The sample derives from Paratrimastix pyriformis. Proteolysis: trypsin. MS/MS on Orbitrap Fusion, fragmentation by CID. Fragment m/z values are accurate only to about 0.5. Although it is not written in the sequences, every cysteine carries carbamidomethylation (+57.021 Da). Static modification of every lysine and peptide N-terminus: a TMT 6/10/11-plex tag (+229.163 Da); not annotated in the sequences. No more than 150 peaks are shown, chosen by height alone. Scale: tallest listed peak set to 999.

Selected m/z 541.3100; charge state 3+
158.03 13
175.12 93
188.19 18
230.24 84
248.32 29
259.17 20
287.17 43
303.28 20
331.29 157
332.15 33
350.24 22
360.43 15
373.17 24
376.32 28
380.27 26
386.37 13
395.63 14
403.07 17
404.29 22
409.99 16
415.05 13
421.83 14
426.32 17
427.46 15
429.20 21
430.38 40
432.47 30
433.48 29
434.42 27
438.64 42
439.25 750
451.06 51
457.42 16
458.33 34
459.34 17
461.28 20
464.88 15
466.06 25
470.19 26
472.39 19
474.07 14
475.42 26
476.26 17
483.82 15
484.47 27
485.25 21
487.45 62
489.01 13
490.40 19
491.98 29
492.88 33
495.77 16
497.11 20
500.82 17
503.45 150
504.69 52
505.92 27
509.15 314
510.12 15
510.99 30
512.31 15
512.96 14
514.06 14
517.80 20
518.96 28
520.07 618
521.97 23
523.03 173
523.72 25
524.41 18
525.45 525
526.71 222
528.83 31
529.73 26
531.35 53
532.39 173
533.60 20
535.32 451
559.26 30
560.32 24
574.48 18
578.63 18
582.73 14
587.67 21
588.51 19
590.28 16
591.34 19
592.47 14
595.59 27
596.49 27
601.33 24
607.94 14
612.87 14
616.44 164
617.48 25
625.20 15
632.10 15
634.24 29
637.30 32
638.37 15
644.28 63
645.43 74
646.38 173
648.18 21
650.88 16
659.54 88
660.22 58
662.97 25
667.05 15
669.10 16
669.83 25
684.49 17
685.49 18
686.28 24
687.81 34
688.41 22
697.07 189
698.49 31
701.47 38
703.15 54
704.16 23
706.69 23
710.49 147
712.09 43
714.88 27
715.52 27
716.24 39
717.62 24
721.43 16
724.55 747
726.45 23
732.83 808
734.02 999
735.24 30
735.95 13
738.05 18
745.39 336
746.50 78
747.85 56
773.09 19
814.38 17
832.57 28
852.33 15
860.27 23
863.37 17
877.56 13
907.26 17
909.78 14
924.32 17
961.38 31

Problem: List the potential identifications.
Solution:
* TTALESEKER (confident)

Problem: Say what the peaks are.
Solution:
175.12: y1
303.28: a1
331.29: b1
404.29: a2
439.25: y5(2+)
503.45: b3
535.32: p-18(3+)
616.44: b4
617.48: b4 isotope
646.38: y9(2+)
724.55: b9(2+)
745.39: b5
746.50: b5 isotope
832.57: b6

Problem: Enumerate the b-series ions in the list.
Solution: b1, b3, b4, b5, b6 and b9.

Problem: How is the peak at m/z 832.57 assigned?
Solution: What appears at m/z 832.57 is b6, namely the first 6 residues (TTALES), charge 1+.

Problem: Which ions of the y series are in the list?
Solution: y1, y5 and y9.